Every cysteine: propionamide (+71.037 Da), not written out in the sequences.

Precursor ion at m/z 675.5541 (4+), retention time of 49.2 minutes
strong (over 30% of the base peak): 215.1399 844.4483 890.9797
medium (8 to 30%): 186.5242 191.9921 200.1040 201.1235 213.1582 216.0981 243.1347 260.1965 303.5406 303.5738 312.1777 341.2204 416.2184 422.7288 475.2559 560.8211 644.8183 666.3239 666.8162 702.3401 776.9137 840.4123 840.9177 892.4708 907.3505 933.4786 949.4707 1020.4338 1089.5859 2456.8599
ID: DSAQKDDM(+15.99)IFEDCGNVPSELKDR
Assignment confidence: low
Neutral mass: 2698.187 Da
Marked peaks: 422.7288 [y7²⁺] | 644.8183 [y11²⁺] | 702.3401 [y12²⁺] | 844.4483 [y7] | 907.3505 [b8] | 1020.4338 [b9]

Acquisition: Organism of origin: Bos taurus. The peptides come from proteins digested with trypsin. The instrument in this experiment was Q Exactive HF.